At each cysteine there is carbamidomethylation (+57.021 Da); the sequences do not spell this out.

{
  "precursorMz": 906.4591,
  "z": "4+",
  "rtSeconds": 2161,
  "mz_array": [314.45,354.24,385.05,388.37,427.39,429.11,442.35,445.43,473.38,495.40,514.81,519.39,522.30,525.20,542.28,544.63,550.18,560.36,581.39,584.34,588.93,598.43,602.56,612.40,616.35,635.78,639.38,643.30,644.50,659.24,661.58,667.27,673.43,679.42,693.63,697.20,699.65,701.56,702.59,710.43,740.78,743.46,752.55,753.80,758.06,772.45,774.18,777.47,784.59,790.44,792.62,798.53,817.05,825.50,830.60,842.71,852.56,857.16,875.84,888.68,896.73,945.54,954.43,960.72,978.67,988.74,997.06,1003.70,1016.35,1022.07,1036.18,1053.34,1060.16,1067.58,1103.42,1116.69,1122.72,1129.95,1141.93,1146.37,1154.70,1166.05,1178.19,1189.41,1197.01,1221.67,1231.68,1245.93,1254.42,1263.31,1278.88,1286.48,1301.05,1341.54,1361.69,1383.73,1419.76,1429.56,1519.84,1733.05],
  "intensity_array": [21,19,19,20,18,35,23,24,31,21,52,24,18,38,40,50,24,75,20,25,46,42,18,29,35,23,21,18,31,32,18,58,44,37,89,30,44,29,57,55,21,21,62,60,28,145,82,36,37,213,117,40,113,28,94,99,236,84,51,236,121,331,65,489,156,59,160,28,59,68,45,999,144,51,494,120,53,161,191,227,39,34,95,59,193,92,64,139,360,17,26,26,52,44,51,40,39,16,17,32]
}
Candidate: SLLMDMVLGGVDTSVNASEFAMAEIVSRPEVLNK - 99%
Elemental formula: C156H260N40O52S3; Calculated mass: 3621.8092 Da; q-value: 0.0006; Precursor neutral mass: 3621.807 Da
Fragment ions: [(1053.34, "y19++"), (960.72, "y17++ or b19++"), (1254.42, "y23++"), (945.54, "y27+++"), (888.68, "y25+++"), (852.56, "b17++ or y15++"), (1146.37, "y21++"), (790.44, "b7"), (1197.01, "y22++"), (1141.93, "y32+++"), (978.67, "y28+++"), (772.45, "b7-H2O"), (1116.69, "b11"), (817.05, "b16++"), (830.60, "y23-H2O+++"), (560.36, "b5"), (1231.68, "b12"), (699.65, "y6"), (673.43, "b6-H2O"), (542.28, "b5-H2O"), (1154.70, "y10"), (1419.76, "b14"), (473.38, "y4"), (584.34, "y5-H2O"), (445.43, "b4"), (314.45, "b3")]

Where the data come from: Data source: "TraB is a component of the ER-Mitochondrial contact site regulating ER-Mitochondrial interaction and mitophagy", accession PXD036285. The biological material was derived from Arabidopsis thaliana. Tandem affinity purification of a tagged ER protein (VAP27-1) from Arabidopsis cell suspension cultures to find interacting proteins, including the mitochondrial TraB family protein. Sample details: material: cell suspension culture; strain: PSB-D. Peptides were produced with trypsin as the protease. The instrument in this experiment was LTQ Orbitrap Velos. MS2 resolution: low (0.5 m/z tolerance).